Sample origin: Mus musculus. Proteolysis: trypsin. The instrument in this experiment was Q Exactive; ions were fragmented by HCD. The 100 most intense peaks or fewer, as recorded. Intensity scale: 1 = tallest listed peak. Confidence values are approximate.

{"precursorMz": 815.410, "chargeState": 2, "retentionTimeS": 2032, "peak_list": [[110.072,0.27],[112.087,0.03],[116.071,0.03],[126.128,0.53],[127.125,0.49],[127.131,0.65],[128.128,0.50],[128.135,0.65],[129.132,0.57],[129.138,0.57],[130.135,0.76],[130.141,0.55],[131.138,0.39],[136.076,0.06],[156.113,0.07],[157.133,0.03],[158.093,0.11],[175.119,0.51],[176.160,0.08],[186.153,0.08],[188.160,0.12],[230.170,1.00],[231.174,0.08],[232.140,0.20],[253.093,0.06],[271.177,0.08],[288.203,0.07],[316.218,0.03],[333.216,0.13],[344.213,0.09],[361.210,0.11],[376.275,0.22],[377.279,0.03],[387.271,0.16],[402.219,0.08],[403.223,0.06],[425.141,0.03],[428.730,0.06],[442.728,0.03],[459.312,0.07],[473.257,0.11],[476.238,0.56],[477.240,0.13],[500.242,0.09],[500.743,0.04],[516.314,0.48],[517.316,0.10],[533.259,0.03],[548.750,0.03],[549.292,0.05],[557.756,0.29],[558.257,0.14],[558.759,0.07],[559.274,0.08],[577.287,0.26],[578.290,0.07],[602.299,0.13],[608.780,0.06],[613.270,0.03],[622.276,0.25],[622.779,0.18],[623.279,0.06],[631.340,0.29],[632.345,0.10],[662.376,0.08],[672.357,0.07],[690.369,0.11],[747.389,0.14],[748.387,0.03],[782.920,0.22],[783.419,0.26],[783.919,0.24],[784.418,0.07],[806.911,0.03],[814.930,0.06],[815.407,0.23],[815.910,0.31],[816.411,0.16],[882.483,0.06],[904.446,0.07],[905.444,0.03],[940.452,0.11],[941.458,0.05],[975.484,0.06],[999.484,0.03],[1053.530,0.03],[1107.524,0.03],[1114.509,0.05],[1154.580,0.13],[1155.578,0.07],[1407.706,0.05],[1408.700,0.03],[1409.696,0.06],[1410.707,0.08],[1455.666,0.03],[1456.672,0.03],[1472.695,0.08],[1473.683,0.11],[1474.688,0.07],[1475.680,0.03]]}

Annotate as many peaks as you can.
H immonium (110.072); R-NH3 immonium (112.087); tag reporter (126.128); tag reporter (127.125); tag reporter (127.131); tag reporter (128.128); tag reporter (128.135); tag reporter (129.132); tag reporter (129.138); tag reporter (130.135); tag reporter (130.141); tag reporter (131.138); y1-NH3 (158.093); y1 (175.119); tag ion (230.170); tag ion isotope (231.174); int. HD (253.093); y2-NH3 (271.177); y2 (288.203); a1 (333.216); b1 (361.210); y3 (387.271); int. GHDD (425.141); b6++ (442.728); b2 (476.238); b2 isotope (477.240); b7++ (500.242); b7++ isotope (500.743); y4 (516.314); y4 isotope (517.316); b8-H2O++ (548.750); a3 (549.292); b8++ (557.756); b8++ isotope (558.257); b8++ 2nd isotope (558.759); b3-H2O (559.274); b3 (577.287); b3 isotope (578.290); b9-H2O++ (613.270); b9++ (622.276); b9++ isotope (622.779); b9++ 2nd isotope (623.279); y5 (631.340); y5 isotope (632.345); a4 (662.376); b4-H2O (672.357); b4 (690.369); b5 (747.389); b5 isotope (748.387); prec++ (815.407); prec++ isotope (815.910); prec++ 2nd isotope (816.411); y8 (940.452); y8 isotope (941.458); b7 (999.484); y9 (1053.530); b8 (1114.509); y10 (1154.580); y10 isotope (1155.578)

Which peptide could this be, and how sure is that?
(+229.16)-MDTIGHDDEVIR, very high, 99%

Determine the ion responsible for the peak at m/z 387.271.
Peak m/z 387.271 -> y3: the last 3 residues (VIR), charge 1+.